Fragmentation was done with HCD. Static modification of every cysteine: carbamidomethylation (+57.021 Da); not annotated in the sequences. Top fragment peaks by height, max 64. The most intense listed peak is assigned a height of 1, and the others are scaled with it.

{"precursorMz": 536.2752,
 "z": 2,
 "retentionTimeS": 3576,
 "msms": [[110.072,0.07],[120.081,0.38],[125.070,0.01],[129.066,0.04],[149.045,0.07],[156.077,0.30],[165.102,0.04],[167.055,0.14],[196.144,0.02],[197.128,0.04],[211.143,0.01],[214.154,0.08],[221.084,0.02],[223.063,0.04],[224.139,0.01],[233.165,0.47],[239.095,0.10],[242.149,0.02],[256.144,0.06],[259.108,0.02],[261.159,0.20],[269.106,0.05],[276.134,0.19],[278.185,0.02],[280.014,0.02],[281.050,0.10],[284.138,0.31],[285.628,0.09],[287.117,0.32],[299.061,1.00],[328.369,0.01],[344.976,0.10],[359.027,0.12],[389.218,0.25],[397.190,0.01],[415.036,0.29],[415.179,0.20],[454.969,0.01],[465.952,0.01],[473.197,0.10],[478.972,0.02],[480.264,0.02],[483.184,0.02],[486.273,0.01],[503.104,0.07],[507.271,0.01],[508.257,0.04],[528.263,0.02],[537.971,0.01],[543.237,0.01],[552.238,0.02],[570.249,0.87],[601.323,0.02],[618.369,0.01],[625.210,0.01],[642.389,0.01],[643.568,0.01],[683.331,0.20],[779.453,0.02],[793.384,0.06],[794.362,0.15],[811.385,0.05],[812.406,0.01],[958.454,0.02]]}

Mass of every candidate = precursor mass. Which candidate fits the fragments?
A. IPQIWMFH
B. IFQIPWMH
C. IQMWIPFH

B (IFQIPWMH). b and y ions matched: 3 for A, 10 for B and 3 for C.

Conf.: confident
What each peak is: [(570.249, "y4"), (233.165, "a2"), (120.081, "imm F"), (287.117, "y2"), (284.138, "internal PW"), (156.077, "y1"), (389.218, "b3"), (415.179, "internal PWM"), (261.159, "b2"), (683.331, "y5"), (276.134, "internal FQ"), (794.362, "y6-17"), (473.197, "y3"), (285.628, "y4^2+"), (214.154, "internal QI-28"), (110.072, "imm H"), (256.144, "internal PW-28"), (269.106, "y2-18"), (811.385, "y6"), (958.454, "y7"), (552.238, "y4-18"), (528.263, "internal IPWM"), (242.149, "internal QI"), (486.273, "internal FQIP"), (211.143, "internal IP")]